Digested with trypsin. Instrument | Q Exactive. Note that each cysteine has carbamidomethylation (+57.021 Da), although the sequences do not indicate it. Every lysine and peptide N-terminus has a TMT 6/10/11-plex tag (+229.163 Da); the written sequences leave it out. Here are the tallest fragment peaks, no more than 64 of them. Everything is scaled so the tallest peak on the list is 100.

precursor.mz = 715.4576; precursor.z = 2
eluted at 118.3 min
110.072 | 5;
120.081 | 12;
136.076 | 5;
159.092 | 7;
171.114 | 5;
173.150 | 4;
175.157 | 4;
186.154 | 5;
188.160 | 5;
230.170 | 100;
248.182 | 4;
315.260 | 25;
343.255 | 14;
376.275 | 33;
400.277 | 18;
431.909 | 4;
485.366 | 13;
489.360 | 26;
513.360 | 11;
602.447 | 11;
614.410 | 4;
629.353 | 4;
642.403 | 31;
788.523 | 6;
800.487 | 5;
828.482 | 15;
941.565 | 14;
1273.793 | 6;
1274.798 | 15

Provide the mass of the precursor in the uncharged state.
In daltons, 1428.901, from (m/z − 1.00728) × 2.

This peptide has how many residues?
Its length is 8 residues.

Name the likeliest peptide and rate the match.
- IGLEWLLK 99%

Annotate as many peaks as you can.
159.092: immonium W; 171.114: internal-GL; 230.170: intact tag; 315.260: a1; 343.255: b1; 376.275: y1; 400.277: b2; 485.366: a3; 489.360: y2; 513.360: b3; 602.447: y3; 614.410: a4; 642.403: b4; 788.523: y4; 800.487: a5; 828.482: b5; 941.565: b6